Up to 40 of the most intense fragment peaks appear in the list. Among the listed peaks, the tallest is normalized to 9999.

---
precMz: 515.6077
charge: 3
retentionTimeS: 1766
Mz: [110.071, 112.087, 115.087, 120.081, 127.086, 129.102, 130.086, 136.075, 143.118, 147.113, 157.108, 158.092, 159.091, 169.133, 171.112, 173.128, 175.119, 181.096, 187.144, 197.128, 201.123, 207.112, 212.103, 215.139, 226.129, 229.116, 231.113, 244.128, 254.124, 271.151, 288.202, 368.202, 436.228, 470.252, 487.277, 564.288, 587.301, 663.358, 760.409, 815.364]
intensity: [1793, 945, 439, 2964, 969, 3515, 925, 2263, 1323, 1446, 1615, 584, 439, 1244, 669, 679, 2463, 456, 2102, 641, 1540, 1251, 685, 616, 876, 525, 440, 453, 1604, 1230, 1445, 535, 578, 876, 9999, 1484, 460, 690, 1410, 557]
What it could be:
1) DKIETPTPVQFNR - confident
PTMs: none; Elemental formula: C68H109N19O22; Theoretical neutral mass: 1543.7995 Da; Error: +1.2 ppm; Share of listed intensity explained: 27%; Bond coverage: 7 of 12; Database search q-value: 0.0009; Measured neutral mass: 1543.801 Da; Residues the ladder does not order: D1-K2, I3-T5, P6-T7, F11-N12
Marked peaks: R-NH3 immonium (112.087); F immonium (120.081); y1-H2O (157.108); y1-NH3 (158.092); y1 (175.119); b2 (244.128); y2-H2O (271.151); y3 (436.228); y4 (564.288); b5 (587.301); y5 (663.358); y6 (760.409)

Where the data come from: Protein digestion was performed with trypsin. Spectra were acquired by HCD fragmentation.